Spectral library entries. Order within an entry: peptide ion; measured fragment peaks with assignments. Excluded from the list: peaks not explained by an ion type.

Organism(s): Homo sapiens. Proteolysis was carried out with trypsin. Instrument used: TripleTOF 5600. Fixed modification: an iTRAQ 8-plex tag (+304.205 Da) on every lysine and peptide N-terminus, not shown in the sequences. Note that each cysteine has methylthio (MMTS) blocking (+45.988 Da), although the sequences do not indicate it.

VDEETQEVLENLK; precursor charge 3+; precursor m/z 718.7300
- 102.055:0.130 immonium E
- 404.281:0.192 b1
- 451.317:1.000 y1
- 519.309:0.274 b2
- 564.406:0.180 y2
- 648.353:0.198 b3
- 678.437:0.304 y3
- 777.390:0.382 b4
- 807.481:0.168 y4
- 878.456:0.116 b5
- 920.554:0.087 y5
- 1135.546:0.219 b7
- 1234.634:0.139 b8
ID confidence: secure

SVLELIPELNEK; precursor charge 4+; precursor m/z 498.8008
- 392.245:0.539 b1
- 451.327:0.499 y1
- 473.299:0.206 b2-H2O
- 491.311:0.620 b2
- 604.400:0.460 b3
- 694.400:0.246 y3
- 733.442:1.000 b4
- 807.482:0.206 y4
- 846.521:0.413 b5
ID confidence: secure

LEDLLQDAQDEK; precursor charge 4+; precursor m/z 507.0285
- 227.066:0.173 internal ED-H2O
- 229.118:0.128 internal DL
- 245.078:0.154 internal ED
- 305.211:0.192 cleaved tag
- 390.297:0.116 a1
- 418.297:0.666 b1
- 451.318:0.652 y1
- 547.337:0.182 b2
- 580.354:0.167 y2
- 662.362:1.000 b3
- 695.388:0.209 y3
- 775.435:0.363 b4
ID confidence: secure

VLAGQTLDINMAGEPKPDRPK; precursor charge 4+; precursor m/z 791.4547
- 376.282:0.095 a1
- 404.280:1.000 b1
- 451.319:0.175 y1
- 517.358:0.406 b2
- 588.403:0.458 b3
- 645.411:0.175 b4
- 773.494:0.321 b5
- 852.001:0.175 y10²⁺
- 916.555:0.175 y5
- 917.540:0.094 y11²⁺
- 1102.630:0.269 b8
- 1445.908:0.189 y7
ID confidence: secure